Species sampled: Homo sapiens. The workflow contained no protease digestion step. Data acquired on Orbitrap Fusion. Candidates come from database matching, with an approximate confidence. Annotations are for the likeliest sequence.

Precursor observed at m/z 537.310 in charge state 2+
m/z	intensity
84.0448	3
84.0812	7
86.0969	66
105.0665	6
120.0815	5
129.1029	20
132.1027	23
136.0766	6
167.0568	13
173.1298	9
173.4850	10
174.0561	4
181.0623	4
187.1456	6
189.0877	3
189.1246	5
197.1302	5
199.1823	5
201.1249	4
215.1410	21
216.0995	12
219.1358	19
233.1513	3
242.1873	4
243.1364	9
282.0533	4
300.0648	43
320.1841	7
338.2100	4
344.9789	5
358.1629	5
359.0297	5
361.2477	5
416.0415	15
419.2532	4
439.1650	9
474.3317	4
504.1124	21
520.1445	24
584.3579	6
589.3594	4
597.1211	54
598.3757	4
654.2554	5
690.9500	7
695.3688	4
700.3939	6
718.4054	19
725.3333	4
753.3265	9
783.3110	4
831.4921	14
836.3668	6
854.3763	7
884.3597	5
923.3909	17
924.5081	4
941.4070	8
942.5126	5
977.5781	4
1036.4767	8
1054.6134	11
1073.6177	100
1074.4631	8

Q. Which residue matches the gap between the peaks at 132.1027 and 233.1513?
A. Peak-to-peak difference 101.0486; matches threonine (T), residue mass 101.0477.

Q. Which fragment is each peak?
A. 132.1027 (y1) | 233.1513 (y2) | 361.2477 (y3) | 474.3317 (y4) | 589.3594 (y5) | 718.4054 (y6) | 831.4921 (y7) | 243.1364 (b2) | 942.5126 (b8) | 700.3939 (y6-18) | 338.2100 (b3-18) | 695.3688 (b6-18) | 924.5081 (b8-18) | 215.1410 (a2) | 1073.6177 (parent) | 358.1629 (int. IED) | 84.0448 (imm E-18) | 84.0812 (imm K-17) | 86.0969 (imm L/I)

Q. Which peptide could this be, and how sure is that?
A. ELIEDLKTL
Chance of being right: 99%

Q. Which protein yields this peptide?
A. MAX gene-associated protein (MGA, Q8IWI9), residues 709 to 717.

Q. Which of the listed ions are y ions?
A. y1, y2, y3, y4, y5, y6 and y7.

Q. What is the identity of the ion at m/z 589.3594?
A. The signal at m/z 589.3594 corresponds to y5, namely the last 5 residues (DLKTL), charge 1+.

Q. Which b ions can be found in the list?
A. b2 and b8.